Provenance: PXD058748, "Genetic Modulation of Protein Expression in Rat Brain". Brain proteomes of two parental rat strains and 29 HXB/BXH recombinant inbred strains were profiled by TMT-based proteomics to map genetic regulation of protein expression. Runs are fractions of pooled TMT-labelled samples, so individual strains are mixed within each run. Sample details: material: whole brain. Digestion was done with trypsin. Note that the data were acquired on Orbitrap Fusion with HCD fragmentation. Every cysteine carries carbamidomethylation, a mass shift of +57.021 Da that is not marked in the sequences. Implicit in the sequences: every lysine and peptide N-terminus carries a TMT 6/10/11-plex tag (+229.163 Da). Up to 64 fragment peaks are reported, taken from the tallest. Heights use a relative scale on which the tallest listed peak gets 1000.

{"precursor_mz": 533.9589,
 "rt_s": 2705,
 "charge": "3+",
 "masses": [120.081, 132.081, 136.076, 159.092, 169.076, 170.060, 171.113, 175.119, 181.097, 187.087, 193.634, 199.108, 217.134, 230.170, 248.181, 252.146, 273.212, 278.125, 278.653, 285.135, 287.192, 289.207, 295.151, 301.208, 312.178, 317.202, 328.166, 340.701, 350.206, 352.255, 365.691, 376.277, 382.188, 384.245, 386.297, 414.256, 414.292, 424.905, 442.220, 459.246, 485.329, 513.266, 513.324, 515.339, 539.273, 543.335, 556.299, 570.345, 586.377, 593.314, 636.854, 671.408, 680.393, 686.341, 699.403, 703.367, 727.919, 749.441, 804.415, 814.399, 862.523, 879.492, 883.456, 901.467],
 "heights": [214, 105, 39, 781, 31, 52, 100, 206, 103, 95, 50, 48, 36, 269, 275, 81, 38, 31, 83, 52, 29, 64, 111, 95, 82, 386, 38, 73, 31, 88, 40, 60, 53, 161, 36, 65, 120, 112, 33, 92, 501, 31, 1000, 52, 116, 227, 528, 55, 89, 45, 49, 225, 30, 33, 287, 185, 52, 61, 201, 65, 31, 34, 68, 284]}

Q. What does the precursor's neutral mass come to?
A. Using (m/z − 1.00728) × 3, the mass is 1598.855 Da.

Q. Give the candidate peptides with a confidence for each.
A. SPVWPTFPFHR
Posterior probability: 99%

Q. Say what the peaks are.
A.
| m/z | ion |
|---|---|
| 175.119 | y1 |
| 312.178 | y2 |
| 459.246 | y3 |
| 556.299 | y4 |
| 278.653 | y4^2 |
| 703.367 | y5 |
| 804.415 | y6 |
| 901.467 | y7 |
| 317.202 | b1 |
| 414.256 | b2 |
| 513.324 | b3 |
| 699.403 | b4 |
| 295.151 | y2-NH3 |
| 442.220 | y3-NH3 |
| 539.273 | y4-NH3 |
| 686.341 | y5-NH3 |
| 883.456 | y7-H2O |
| 879.492 | b6-H2O |
| 289.207 | a1 |
| 485.329 | a3 |
| 671.408 | a4 |
| 171.113 | PT-CO internal |
| 181.097 | PT-H2O internal |
| 199.108 | PT internal |
| 285.135 | FH internal |
| 382.188 | PFH internal |
| 120.081 | immonium F |
| 159.092 | immonium W |
| 230.170 | cleaved tag |

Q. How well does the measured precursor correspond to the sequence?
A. A theoretical m/z of 533.9593 puts the error at -0.8 ppm.

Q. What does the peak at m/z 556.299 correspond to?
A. m/z 556.299 is labelled y4, which refers to the last 4 residues (PFHR), charge 1+.